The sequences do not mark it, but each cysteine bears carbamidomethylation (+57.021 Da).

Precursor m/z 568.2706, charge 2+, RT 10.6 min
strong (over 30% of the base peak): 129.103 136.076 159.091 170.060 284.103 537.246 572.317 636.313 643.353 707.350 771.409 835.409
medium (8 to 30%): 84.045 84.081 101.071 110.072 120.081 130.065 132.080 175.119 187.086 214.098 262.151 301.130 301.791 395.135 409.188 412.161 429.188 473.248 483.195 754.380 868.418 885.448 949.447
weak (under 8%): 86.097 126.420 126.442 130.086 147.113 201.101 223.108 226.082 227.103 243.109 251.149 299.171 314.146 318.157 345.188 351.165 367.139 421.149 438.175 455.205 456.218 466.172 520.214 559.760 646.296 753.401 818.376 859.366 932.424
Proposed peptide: WNQAVQM(ox)SR
Probability: 0.99
PTMs: oxidation on M7
Precursor error: +2.3 ppm
Intensity explained: 67%
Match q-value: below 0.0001
Source protein: glycerol kinase (SMACR_07929, A0A8S8ZG66)
Protein's organism: Sordaria macrospora
Observed mass: 1134.527 Da
Residues whose order the peaks leave open: none
Explained peaks: Imm-W (159.091); b2-NH3 (284.103); y4 (537.246); y7-CH4SO (771.409); y5 (636.313); y6-CH4SO (643.353); y6 (707.350); y5-CH4SO (572.317); y7 (835.409); b2 (301.130); y8-CH4SO (885.448); y3 (409.188); y4-CH4SO (473.248); b3-NH3 (412.161); y8 (949.447); Imm-Q (101.071); b4-NH3 (483.195); y2 (262.151); Imm-Q-NH3 (84.045); y1 (175.119); b3 (429.188); internal NQ (243.109); y3-CH4SO (345.188); parent-NH3^2+ (559.760); y7-NH3 (818.376); y4-NH3 (520.214); y8-NH3 (932.424); internal NQA (314.146); internal QAV (299.171)

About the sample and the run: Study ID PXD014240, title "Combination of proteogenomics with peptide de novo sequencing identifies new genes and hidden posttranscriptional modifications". Species sampled: Sordaria macrospora. Conditions of this sample: strain: R19027 (wild type); genotype: wild type; genome: PRJNA391581; material: mycelium; time: 7 days; medium: BMM liquid medium; method: trypsin digestion, pH 8. Proteins were subjected to digestion with trypsin.